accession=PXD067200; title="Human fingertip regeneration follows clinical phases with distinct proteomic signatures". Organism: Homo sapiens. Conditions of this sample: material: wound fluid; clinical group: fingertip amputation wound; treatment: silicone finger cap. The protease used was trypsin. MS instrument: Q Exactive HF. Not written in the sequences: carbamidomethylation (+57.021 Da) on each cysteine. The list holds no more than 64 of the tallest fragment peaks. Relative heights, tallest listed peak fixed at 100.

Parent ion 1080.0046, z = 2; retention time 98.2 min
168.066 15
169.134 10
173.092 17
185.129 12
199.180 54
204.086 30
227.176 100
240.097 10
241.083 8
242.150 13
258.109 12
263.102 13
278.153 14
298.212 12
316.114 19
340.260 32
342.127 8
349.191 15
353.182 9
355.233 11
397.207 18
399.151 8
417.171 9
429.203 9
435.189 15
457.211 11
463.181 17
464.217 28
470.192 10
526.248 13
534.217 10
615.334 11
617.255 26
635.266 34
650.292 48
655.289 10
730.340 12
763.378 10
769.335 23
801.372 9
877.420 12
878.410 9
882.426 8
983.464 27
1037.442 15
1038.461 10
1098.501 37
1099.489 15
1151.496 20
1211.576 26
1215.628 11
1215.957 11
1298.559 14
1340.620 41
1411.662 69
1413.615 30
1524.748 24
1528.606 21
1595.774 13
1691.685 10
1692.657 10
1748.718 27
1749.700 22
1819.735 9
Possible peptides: unidentified
Neutral mass: 2157.995 Da